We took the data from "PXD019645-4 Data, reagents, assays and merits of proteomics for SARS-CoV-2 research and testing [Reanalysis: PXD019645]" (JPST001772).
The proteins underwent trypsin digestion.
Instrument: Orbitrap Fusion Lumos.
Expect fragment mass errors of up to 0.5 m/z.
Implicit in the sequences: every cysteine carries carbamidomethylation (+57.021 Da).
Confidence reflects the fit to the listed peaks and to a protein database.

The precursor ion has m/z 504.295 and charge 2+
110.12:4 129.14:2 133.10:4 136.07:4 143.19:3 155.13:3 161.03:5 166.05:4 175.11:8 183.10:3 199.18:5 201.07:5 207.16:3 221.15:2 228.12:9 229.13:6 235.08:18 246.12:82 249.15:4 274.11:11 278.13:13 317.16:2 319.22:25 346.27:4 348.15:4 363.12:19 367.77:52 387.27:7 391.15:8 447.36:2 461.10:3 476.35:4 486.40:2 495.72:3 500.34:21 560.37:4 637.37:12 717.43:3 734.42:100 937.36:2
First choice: CIPHIIVR (confidence 0.99)
Modifications: only the fixed ones; Calculated mass: 1006.5746 Da; Intensity explained: 69%; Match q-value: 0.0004
Peaks accounted for:
110.12: imm. H
133.10: a_1
175.11: y_1
246.12: a_2
274.11: b_2 or y_2
319.22: y_5^2
367.77: y_6^2 or b_6^2
387.27: y_3
500.34: y_4
637.37: y_5
717.43: y_6-NH3
734.42: y_6